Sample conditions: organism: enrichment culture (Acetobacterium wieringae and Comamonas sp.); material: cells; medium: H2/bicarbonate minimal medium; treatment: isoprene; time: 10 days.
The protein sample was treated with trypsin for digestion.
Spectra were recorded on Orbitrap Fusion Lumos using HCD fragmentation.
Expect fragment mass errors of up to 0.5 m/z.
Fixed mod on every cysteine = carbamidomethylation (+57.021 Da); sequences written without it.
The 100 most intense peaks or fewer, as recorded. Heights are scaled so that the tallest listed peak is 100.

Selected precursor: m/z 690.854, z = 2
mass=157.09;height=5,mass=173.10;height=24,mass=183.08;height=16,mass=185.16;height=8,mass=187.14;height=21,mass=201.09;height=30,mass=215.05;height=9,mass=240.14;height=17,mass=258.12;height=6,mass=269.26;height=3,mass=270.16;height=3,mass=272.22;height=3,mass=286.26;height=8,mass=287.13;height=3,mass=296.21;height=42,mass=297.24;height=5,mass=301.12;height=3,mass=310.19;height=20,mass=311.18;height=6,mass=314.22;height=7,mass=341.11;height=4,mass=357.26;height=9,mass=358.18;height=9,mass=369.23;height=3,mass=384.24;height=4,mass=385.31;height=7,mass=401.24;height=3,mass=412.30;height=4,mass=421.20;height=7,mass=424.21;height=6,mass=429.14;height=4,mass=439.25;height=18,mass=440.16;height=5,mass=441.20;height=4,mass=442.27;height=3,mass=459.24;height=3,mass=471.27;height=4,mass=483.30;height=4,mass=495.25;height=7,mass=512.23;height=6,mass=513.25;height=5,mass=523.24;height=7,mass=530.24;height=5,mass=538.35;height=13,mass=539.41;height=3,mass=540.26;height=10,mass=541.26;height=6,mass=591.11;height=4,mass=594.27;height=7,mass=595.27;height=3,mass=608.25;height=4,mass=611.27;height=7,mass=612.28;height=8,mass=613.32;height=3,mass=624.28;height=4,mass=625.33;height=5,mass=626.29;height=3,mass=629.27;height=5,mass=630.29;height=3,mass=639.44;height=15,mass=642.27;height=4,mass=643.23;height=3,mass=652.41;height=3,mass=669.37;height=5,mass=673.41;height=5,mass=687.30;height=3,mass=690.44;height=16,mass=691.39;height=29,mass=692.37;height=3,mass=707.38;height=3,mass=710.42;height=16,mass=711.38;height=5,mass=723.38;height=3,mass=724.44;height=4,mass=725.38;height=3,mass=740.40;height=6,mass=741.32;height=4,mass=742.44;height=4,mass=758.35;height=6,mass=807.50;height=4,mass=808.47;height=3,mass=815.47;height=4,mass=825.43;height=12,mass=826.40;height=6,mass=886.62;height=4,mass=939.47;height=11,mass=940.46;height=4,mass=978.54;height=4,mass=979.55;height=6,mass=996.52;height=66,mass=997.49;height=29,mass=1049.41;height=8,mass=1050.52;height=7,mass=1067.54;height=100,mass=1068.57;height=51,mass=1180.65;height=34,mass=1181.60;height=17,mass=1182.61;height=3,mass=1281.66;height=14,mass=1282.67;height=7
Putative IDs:
1. VTIAGNDATVEKY (high, 99%)
Chemical formula: C60H97N15O22; Monoisotopic mass: 1379.6933 Da; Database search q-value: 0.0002; Measured neutral mass: 1379.693 Da; Residues the ladder does not order: K12-Y13
Annotated peaks: a2 = 173.10 | b2-H2O = 183.08 | b2 = 201.09 | a3 = 286.26 | b3-H2O = 296.21 | y2 = 310.19 | b3 = 314.22 | a4 = 357.26 | b4 = 385.31 | y3-H2O = 421.20 | b5-H2O = 424.21 | y3 = 439.25 | y3 isotope = 440.16 | y4 = 538.35 | y5 = 639.44 | y6 = 710.42 | y6 isotope = 711.38 | b8-H2O = 724.44 | b8 = 742.44 | y7-H2O = 807.50 | a9 = 815.47 | y7 = 825.43 | y8 = 939.47 | y8 isotope = 940.46 | y9-H2O = 978.54 | y9-NH3 = 979.55 | y9 = 996.52 | y9 isotope = 997.49 | y10 = 1067.54 | y10 isotope = 1068.57 | y11 = 1180.65 | y12 = 1281.66 | y12 isotope = 1282.67